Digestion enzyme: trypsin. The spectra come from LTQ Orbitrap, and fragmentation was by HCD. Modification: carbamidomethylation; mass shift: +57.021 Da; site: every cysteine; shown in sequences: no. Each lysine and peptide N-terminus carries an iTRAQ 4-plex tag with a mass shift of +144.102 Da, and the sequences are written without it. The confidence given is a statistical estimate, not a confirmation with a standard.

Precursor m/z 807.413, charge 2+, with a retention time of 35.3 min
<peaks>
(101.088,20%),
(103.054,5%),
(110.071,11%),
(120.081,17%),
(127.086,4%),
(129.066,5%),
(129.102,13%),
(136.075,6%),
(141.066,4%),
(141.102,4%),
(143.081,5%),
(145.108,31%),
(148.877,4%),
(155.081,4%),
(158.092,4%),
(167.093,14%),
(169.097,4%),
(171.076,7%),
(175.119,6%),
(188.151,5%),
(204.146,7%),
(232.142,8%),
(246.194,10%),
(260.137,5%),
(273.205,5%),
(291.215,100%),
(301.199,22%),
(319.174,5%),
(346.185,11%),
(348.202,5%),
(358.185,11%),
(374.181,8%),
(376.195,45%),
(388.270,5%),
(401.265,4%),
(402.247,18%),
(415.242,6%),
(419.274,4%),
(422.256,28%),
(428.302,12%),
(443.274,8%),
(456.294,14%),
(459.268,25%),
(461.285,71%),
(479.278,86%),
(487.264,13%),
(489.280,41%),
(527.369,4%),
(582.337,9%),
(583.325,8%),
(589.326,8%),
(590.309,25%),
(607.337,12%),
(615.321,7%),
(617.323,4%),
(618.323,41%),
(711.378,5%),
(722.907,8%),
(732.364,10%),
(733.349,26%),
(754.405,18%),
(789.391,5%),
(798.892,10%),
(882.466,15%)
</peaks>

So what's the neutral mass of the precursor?
From (m/z − 1.00728) × 2 we get 1612.811 Da.

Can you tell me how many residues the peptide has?
13 residues long.

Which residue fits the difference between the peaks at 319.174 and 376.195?
That is a gap of 57.021, so it matches glycine (G) (residue mass 57.021).

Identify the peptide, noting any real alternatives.
SSGIENGAFQGMK
Probability correct: 99%
Alternatives: none

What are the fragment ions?
immonium F (120.081) | internal GA (129.066) | whole tag (145.108) | a1 (204.146) | b1 (232.142) | y1-H2O (273.205) | y1 (291.215) | b2 (319.174) | a3 (348.202) | b3-H2O (358.185) | b3 (376.195) | y2 (422.256) | a4 (461.285) | y3 (479.278) | b4 (489.280) | y4-H2O (589.326) | y4-NH3 (590.309) | y4 (607.337) | b5 (618.323) | b6 (732.364) | y5 (754.405) | b7 (789.391) | y7 (882.466)

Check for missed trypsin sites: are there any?
Zero missed sites.